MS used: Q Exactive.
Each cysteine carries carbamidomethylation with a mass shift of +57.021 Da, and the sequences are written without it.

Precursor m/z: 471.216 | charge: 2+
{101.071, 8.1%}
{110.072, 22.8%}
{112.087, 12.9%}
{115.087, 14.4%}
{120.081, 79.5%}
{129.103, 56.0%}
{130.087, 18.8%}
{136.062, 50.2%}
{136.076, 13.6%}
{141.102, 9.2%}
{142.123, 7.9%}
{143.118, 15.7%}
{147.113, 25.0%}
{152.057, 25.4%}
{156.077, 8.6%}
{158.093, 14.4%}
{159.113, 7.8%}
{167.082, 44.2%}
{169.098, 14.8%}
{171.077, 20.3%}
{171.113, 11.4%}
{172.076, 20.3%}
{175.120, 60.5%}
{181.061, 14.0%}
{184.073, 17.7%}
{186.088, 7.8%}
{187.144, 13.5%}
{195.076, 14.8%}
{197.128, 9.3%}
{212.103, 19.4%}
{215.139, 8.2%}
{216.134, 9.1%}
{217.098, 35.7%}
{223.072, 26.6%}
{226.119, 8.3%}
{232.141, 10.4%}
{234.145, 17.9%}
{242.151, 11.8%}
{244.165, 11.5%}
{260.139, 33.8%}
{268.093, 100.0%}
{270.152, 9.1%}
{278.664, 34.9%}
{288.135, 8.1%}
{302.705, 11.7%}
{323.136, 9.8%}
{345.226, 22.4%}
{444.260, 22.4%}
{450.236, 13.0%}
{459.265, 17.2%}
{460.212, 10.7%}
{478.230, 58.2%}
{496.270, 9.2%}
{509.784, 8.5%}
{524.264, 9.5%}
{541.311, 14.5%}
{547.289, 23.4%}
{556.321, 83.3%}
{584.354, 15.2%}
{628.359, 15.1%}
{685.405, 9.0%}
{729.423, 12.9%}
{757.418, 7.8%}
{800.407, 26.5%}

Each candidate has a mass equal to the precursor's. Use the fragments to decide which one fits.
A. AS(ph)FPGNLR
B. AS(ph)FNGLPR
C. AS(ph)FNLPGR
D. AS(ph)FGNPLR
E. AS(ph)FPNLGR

E fits best.

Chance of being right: 99%
Identified fragments: 112.09 = immonium R-NH3; 120.08 = immonium F; 158.09 = y1-NH3; 175.12 = y1; 232.14 = y2; 270.15 = y5-NH3++; 278.66 = y5++; 288.14 = b3-H3PO4; 345.23 = y3; 459.27 = y4; 556.32 = y5